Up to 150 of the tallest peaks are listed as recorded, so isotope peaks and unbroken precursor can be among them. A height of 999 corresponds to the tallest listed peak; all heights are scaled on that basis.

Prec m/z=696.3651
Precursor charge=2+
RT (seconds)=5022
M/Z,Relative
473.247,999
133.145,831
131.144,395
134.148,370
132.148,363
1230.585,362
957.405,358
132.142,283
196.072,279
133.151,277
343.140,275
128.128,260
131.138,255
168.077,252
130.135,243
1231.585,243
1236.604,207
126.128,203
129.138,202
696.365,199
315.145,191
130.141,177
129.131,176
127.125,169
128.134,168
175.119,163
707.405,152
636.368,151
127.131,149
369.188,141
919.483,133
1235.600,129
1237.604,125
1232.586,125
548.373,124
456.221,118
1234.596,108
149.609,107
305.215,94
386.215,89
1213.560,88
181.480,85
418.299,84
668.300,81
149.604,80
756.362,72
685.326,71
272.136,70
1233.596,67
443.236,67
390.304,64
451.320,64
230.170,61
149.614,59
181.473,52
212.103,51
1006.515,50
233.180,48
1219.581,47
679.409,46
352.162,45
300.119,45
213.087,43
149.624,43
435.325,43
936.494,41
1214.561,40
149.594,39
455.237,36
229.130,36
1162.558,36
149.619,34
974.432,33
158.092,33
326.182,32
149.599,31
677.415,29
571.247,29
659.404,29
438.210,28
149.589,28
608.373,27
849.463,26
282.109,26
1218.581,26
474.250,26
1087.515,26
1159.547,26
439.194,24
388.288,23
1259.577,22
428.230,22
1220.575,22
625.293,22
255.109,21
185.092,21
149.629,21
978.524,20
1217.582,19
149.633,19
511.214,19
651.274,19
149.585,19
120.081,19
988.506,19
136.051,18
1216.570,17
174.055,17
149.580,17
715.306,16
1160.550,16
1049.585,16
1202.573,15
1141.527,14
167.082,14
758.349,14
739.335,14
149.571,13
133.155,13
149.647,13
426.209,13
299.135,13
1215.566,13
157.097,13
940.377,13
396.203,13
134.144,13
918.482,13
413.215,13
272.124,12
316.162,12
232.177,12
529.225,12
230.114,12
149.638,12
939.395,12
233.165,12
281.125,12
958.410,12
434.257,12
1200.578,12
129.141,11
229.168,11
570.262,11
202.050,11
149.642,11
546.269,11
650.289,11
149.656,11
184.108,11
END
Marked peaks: reporter ion = 126.128, reporter ion = 127.125, reporter ion = 127.131, reporter ion = 128.128, reporter ion = 128.134, reporter ion = 129.131, reporter ion = 129.138, reporter ion = 129.141, reporter ion = 130.135, reporter ion = 130.141, reporter ion = 131.138, reporter ion = 131.144, reporter ion = 132.142, reporter ion = 132.148, reporter ion = 133.145, reporter ion = 133.151, reporter ion = 133.155, reporter ion = 134.144, reporter ion = 134.148, internal-SP-CO = 157.097, y1-NH3 = 158.092, internal-SP-H2O = 167.082, y1 = 175.119, internal-PN-CO = 184.108, internal-SP = 185.092, internal-PN = 212.103, internal-PD = 213.087, y2-NH3 = 272.136, internal-SPN-H2O = 281.125, internal-PDS-H2O = 282.109, internal-SPN = 299.135, internal-PDS = 300.119, intact tag = 305.215, y3-NH3 = 369.188, y3 = 386.215, a1 = 390.304, b1 = 418.299, y4-H2O = 455.237, y4-NH3 = 456.221, y4 = 473.247, y4 iso1 = 474.250, internal-PDSPN = 511.214, y5-H2O = 570.262, y5-NH3 = 571.247, a2 = 608.373, b2 = 636.368, y6-NH3 = 668.300, a3 = 679.409, y6 = 685.326, p^2 = 696.365, b3 = 707.405, y7-NH3 = 739.335, y7 = 756.362, b5 = 919.483, y8-NH3 = 957.405, y8-NH3 iso1 = 958.410, y8 = 974.432, a6 = 978.524, b6-H2O = 988.506, b6 = 1006.515, b8-NH3 = 1200.578
Matches:
#1 (+304.21)-LW(+31.99)APDSPNR | strong, 90%
Formula: C55[13C]7H95N15[15N]2O19
Calculated mass: 1390.7166 Da
Bond coverage: 6 of 8
Measured neutral mass: 1390.716 Da
Order taken from the database: P4-D5, P7-N8

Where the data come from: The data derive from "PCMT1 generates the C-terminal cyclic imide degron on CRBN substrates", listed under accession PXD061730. The study's record names Homo sapiens and Mus musculus. The sample: run type: fraction series; material: hippocampus; tmt channels: wild type and Crbn knockout mice (4 each); fraction: 14. Digestion protease: trypsin. For these measurements the instrument was Orbitrap Eclipse and fragmentation was done by HCD.